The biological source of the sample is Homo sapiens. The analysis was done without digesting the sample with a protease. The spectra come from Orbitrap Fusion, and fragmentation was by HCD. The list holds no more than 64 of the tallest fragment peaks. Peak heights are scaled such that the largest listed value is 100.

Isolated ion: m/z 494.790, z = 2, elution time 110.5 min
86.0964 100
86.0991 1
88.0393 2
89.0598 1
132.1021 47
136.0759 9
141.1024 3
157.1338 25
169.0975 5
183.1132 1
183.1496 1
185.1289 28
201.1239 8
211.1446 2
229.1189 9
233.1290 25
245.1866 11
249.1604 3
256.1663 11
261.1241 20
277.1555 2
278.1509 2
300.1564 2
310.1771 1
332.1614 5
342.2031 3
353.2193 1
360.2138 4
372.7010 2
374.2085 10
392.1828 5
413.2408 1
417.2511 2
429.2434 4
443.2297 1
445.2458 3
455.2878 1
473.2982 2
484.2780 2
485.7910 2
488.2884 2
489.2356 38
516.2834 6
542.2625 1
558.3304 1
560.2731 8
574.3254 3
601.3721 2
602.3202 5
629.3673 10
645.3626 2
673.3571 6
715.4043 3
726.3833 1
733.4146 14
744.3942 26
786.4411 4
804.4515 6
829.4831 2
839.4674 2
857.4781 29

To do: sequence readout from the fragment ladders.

The precursor's neutral mass is 987.565 Da, given m/z 494.790 and charge 2+.

y ions, from the C-terminus, starting at water plus a proton (19.018):
y1 132.1021: +113.0843 = L/I
y2 245.1866: +113.0845 = L/I
y3 360.2138: +115.0272 = D
y4 473.2982: +113.0844 = L/I
y6 733.4146: +260.1164 = maybe L/I + M(+15.99), or P + Y; order not shown
y7 804.4515: +71.0369 = A
From the last y ion up to MH+: 184.12 = maybe A + L/I; order not shown

b series, read from the N-terminus, beginning at a proton (1.007):
b2 185.1289: +184.1216 = maybe A + L/I; order not shown
b3 256.1663: +71.0374 = A
b4 353.2193: +97.0530 = P
b5 516.2834: +163.0641 = Y
b6 629.3673: +113.0839 = L/I
b7 744.3942: +115.0269 = D
b8 857.4781: +113.0839 = L/I
From the last b ion to the whole peptide (MH+ - H2O): 113.08 = L/I

Result: <gap 184.1216>APYLDLL, incomplete where a mass is shown. Any L could be I.

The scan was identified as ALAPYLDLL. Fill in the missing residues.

- AL: calculated 184.121, observed 184.1216
Total: 987.564 Da calculated, 987.565 Da from the precursor.

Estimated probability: 99%
Peak annotations:
L/I immonium	86.0964
D immonium	88.0393
y1+	132.1021
Y immonium	136.0759
internal-AP-CO	141.1024
a2+	157.1338
internal-AP	169.0975
b2+	185.1289
internal-LD-CO	201.1239
internal-LD	229.1189
internal-PY-CO	233.1290
y2+	245.1866
internal-YL-CO	249.1604
b3+	256.1663
internal-PY	261.1241
internal-YL	277.1555
internal-APY	332.1614
y3-H2O+	342.2031
b4+	353.2193
y3+	360.2138
internal-PYL	374.2085
internal-YLD	392.1828
internal-LAPY	445.2458
y4-H2O+	455.2878
y4+	473.2982
a5+	488.2884
internal-PYLD	489.2356
b5+	516.2834
a6+	601.3721
internal-PYLDL	602.3202
b6+	629.3673
y6-H2O+	715.4043
b7-H2O+	726.3833
y6+	733.4146
b7+	744.3942
y7-H2O+	786.4411
y7+	804.4515
a8+	829.4831
b8-H2O+	839.4674
b8+	857.4781